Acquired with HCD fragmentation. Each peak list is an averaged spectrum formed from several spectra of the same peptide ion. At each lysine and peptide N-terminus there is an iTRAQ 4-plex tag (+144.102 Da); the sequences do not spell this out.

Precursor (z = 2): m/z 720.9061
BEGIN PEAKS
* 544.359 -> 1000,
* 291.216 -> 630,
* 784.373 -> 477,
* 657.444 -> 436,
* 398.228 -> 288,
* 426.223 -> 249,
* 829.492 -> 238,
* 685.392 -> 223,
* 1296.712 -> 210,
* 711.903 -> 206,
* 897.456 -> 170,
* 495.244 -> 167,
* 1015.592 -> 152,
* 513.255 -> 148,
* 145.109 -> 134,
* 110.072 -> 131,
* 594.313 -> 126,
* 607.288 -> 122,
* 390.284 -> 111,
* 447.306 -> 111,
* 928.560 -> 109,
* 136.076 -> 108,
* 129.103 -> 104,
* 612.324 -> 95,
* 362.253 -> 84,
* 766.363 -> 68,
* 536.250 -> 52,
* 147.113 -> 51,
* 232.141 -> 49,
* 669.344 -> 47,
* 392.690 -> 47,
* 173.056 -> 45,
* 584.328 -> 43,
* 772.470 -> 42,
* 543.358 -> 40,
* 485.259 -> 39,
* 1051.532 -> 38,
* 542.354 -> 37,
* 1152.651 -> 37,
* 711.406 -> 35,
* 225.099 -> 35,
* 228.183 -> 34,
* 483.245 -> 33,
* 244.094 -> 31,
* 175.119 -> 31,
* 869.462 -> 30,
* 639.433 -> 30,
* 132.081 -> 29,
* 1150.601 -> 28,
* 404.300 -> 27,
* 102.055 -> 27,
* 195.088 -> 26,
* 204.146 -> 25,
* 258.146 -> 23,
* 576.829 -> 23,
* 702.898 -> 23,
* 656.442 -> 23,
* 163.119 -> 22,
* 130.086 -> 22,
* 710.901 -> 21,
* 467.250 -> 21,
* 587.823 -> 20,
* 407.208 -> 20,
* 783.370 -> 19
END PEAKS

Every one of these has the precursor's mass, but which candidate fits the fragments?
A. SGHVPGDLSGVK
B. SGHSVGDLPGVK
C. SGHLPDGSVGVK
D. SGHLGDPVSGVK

The answer is B.

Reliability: 99%
Peaks accounted for: 110.07 (imm. H); 145.11 (whole tag); 173.06 (int(GD)); 195.09 (int(GH)); 204.15 (a1); 225.10 (int(HS)); 232.14 (b1); 291.22 (y1); 390.28 (y2); 392.69 (b7(2+)); 398.23 (a3); 426.22 (b3); 447.31 (y3); 485.26 (a4); 495.24 (b4-H2O); 513.26 (b4); 544.36 (y4); 576.83 (y10(2+)); 584.33 (a5); 594.31 (b5-H2O); 612.32 (b5); 657.44 (y5); 669.34 (b6); 711.90 (prec-H2O(2+)); 766.36 (b7-H2O); 772.47 (y6); 784.37 (b7); 829.49 (y7); 869.46 (a8); 897.46 (b8); 928.56 (y8); 1015.59 (y9); 1051.53 (b10); 1150.60 (b11); 1152.65 (y10)